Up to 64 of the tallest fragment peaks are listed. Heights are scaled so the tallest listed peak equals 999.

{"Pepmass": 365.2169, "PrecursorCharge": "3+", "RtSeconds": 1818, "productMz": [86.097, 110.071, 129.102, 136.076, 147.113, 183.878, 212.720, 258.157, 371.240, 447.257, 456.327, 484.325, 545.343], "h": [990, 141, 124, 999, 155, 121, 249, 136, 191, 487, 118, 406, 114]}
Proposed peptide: TRILYGGSVK
Estimated probability: 0.99
Precursor error: -0.2 ppm | Matched intensity: 85% | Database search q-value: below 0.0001 | Stretches of unproven order: T1-R2, G6-V9
What each peak is: [(86.097, "L/I immonium"), (129.102, "y1-H2O"), (136.076, "Y immonium"), (147.113, "y1"), (258.157, "b2"), (371.240, "b3"), (447.257, "y5"), (456.327, "a4"), (484.325, "b4")]

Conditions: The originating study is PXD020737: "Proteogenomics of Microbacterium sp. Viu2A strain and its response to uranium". The material is from Microbacterium sp. Digestion of the proteins employed trypsin. Mass spectrometer: Q Exactive HF.